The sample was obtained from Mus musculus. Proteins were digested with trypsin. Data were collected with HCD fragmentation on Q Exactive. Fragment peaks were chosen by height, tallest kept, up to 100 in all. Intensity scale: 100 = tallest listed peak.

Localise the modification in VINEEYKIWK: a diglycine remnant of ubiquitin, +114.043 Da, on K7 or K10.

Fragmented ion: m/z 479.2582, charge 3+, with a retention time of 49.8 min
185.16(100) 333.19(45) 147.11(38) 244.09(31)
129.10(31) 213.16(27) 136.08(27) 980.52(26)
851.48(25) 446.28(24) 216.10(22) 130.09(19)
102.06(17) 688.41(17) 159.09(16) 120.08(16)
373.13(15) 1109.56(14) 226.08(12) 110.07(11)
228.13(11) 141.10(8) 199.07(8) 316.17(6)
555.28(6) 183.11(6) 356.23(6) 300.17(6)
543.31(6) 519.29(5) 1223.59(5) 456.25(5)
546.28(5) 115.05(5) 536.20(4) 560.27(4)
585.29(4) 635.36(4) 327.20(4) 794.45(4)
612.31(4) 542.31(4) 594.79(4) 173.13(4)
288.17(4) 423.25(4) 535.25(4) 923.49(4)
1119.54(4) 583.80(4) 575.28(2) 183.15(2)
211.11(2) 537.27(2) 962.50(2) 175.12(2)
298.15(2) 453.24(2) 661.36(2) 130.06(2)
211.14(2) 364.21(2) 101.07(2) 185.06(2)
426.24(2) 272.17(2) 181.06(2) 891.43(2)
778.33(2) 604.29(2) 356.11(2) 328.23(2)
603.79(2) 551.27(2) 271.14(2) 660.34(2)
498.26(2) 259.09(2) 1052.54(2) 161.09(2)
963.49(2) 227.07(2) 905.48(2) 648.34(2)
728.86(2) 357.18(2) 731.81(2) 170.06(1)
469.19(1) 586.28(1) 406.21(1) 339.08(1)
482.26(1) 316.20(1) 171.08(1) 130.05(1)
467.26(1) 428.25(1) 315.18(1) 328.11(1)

The signal assigned to y1 at 147.11, y2 at 333.19 and y3 at 446.28 is compatible with K7 and not with K10. Modified at K7: VINEEYK[+114.0429]IWK.

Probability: 0.99
Ions assigned: 102.06 [imm E] | 129.10 [y1-18] | 130.09 [y1-17] | 136.08 [imm Y] | 147.11 [y1] | 159.09 [imm W] | 185.16 [a2] | 213.16 [b2] | 216.10 [internal-NE-28] | 226.08 [internal-NE-18] | 228.13 [internal-IN] | 244.09 [internal-NE] | 259.09 [internal-EE] | 300.17 [internal-IW] | 315.18 [y2-18] | 316.17 [y2-17] | 327.20 [b3] | 328.23 [internal-K[+114.0429]I-28] | 333.19 [y2] | 356.23 [internal-K[+114.0429]I] | 357.18 [internal-INE] | 373.13 [internal-NEE] | 406.21 [internal-YK[+114.0429]] | 426.24 [y5^2] | 428.25 [a4] | 446.28 [y3] | 456.25 [b4] | 482.26 [y6-17^2] | 519.29 [internal-YK[+114.0429]I] | 535.25 [internal-EYK[+114.0429]] | 536.20 [internal-NEEY] | 542.31 [internal-K[+114.0429]IW] | 546.28 [y7-18^2] | 555.28 [y7^2] | 585.29 [b5] | 603.79 [y8-17^2] | 604.29 [y8-17^2 isotope] | 612.31 [y8^2] | 648.34 [internal-EYK[+114.0429]I] | 660.34 [y9-17^2] | 688.41 [y4] | 851.48 [y5] | 962.50 [y6-18] | 963.49 [y6-17] | 980.52 [y6] | 1109.56 [y7] | 1223.59 [y8]